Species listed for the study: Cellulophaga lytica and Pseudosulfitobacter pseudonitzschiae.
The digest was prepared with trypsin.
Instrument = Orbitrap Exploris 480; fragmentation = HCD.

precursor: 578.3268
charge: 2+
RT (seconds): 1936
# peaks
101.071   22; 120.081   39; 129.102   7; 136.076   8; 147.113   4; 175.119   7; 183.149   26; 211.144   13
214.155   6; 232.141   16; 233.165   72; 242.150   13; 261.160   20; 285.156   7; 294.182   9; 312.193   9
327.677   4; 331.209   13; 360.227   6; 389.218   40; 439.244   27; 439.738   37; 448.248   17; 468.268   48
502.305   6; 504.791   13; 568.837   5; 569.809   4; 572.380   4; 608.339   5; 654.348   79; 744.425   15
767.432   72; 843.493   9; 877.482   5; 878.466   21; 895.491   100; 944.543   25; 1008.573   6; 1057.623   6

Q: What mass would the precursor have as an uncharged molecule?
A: Result 1154.639 Da; calc: (m/z − 1.00728) × 2.

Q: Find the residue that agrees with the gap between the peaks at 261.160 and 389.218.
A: Gap of 128.058 observed, consistent with residue mass 128.059 for glutamine (Q).

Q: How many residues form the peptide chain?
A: Residues: 9.

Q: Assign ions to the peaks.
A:
| m/z | ion |
|---|---|
| 175.119 | y1 +R |
| 232.141 | y2 +G |
| 331.209 | y3 +V |
| 468.268 | y4 +H |
| 654.348 | y5 +W |
| 327.677 | y5++ |
| 767.432 | y6 +L |
| 895.491 | y7 +Q |
| 448.248 | y7++ |
| 1008.573 | y8 +I |
| 504.791 | y8++ |
| 261.160 | b2 +FI |
| 389.218 | b3 +Q |
| 502.305 | b4 +L |
| 878.466 | y7-NH3 |
| 439.738 | y7-NH3++ |
| 233.165 | a2 |
| 569.809 | parent-NH3++ |
| 214.155 | internal IQ-CO |
| 242.150 | internal IQ |
| 101.071 | imm. Q |
| 120.081 | imm. F |

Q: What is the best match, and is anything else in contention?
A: FIQLWHVGR (99%)

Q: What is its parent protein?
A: 12-oxophytodienoate reductase (Celly_2878, F0RBP5, Cellulophaga lytica), residues 99 to 107.

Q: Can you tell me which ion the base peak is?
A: mz=895.491; ion=y7; description=the last 7 residues (QLWHVGR), charge 1+

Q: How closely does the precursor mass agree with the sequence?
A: From the calculated m/z, 578.3247, an error of +3.6 ppm follows.